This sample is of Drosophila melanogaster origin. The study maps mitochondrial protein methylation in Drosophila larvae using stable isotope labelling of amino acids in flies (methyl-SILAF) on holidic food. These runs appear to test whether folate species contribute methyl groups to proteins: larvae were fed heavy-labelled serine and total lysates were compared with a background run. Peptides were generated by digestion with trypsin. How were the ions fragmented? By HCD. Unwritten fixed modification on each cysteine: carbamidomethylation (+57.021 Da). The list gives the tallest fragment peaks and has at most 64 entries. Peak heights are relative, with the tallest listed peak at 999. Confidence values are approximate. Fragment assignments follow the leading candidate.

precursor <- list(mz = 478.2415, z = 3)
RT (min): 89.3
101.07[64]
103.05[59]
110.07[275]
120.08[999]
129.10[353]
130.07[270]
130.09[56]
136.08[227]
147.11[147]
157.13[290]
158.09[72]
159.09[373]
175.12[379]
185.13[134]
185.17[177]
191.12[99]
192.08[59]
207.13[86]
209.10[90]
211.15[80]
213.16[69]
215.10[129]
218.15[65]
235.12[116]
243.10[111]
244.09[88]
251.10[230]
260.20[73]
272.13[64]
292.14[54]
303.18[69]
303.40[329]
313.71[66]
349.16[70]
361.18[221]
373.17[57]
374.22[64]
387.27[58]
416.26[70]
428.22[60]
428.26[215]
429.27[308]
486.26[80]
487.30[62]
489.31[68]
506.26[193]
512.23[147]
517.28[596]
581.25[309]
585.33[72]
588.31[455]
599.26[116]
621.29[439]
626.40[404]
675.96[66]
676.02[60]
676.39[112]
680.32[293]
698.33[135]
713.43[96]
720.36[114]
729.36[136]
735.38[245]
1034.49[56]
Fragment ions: 147.11: y1+, 218.15: y2+, 506.26: y5+, 621.29: y6+, 720.36: y7+, 1034.49: y10+, 185.13: b2+, 129.10: y1-H2O+, 130.09: y1-NH3+, 157.13: a2+, 159.09: imm(W)
Proposed sequence: ALVDGAWVDSSNAK
Certainty: 0.99
Modified residues: none | Backbone bonds with an ion: 7 of 13 | Organism: Drosophila melanogaster | Neutral mass: 1431.703 Da